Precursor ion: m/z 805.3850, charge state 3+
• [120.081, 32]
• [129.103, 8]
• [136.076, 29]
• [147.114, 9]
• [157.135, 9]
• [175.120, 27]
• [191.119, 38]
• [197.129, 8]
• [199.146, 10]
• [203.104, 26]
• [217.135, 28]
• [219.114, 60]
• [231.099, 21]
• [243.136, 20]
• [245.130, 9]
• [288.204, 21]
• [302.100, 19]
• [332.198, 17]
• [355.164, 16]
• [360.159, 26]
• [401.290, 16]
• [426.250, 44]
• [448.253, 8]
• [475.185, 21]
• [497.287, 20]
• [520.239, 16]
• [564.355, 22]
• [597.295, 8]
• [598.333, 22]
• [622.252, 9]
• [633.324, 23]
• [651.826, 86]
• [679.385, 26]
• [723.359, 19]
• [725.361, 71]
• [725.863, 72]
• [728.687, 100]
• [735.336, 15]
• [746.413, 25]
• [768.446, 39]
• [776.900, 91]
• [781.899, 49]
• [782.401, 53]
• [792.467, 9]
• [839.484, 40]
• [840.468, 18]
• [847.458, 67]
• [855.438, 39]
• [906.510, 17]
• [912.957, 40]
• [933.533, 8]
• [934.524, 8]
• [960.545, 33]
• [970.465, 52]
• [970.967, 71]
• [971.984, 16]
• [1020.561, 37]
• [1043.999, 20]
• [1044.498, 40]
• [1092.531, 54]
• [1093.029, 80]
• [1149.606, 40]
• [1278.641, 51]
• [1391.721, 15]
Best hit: TEPFDDFLFPASSRPSGSETAR
Certainty: fairly high
Alternatives: nothing close
Mods: none | Chemical formula: C106H156N28O37 | Calculated monoisotopic mass: 2413.1186 Da | Precursor mass error: +6.0 ppm | Protein match: Protein c-Fos (FOS, P01100) | Neutral mass: 2413.133 Da
Fragment ions:
• [120.081, 32] <imm. F>
• [129.103, 8] <unassigned>
• [136.076, 29] <unassigned>
• [147.114, 9] <unassigned>
• [157.135, 9] <unassigned>
• [175.120, 27] <y1>
• [191.119, 38] <unassigned>
• [197.129, 8] <unassigned>
• [199.146, 10] <unassigned>
• [203.104, 26] <a2>
• [217.135, 28] <unassigned>
• [219.114, 60] <unassigned>
• [231.099, 21] <b2>
• [243.136, 20] <unassigned>
• [245.130, 9] <unassigned>
• [288.204, 21] <unassigned>
• [302.100, 19] <unassigned>
• [332.198, 17] <unassigned>
• [355.164, 16] <unassigned>
• [360.159, 26] <internal PFD>
• [401.290, 16] <unassigned>
• [426.250, 44] <unassigned>
• [448.253, 8] <unassigned>
• [475.185, 21] <internal PFDD>
• [497.287, 20] <unassigned>
• [520.239, 16] <unassigned>
• [564.355, 22] <unassigned>
• [597.295, 8] <unassigned>
• [598.333, 22] <unassigned>
• [622.252, 9] <internal PFDDF>
• [633.324, 23] <unassigned>
• [651.826, 86] <y13++>
• [679.385, 26] <unassigned>
• [723.359, 19] <unassigned>
• [725.361, 71] <y14++>
• [725.863, 72] <y14++ isotope>
• [728.687, 100] <y20+++>
• [735.336, 15] <internal PFDDFL>
• [746.413, 25] <unassigned>
• [768.446, 39] <unassigned>
• [776.900, 91] <unassigned>
• [781.899, 49] <y15++>
• [782.401, 53] <y15++ isotope>
• [792.467, 9] <unassigned>
• [839.484, 40] <unassigned>
• [840.468, 18] <unassigned>
• [847.458, 67] <unassigned>
• [855.438, 39] <y16++>
• [906.510, 17] <unassigned>
• [912.957, 40] <y17++>
• [933.533, 8] <unassigned>
• [934.524, 8] <unassigned>
• [960.545, 33] <unassigned>
• [970.465, 52] <y18++>
• [970.967, 71] <y18++ isotope>
• [971.984, 16] <unassigned>
• [1020.561, 37] <unassigned>
• [1043.999, 20] <y19++>
• [1044.498, 40] <y19++ isotope>
• [1092.531, 54] <y20++>
• [1093.029, 80] <y20++ isotope>
• [1149.606, 40] <unassigned>
• [1278.641, 51] <unassigned>
• [1391.721, 15] <unassigned>

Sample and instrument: Species of origin: Homo sapiens. Digestion protease: trypsin. Fragmentation used: HCD.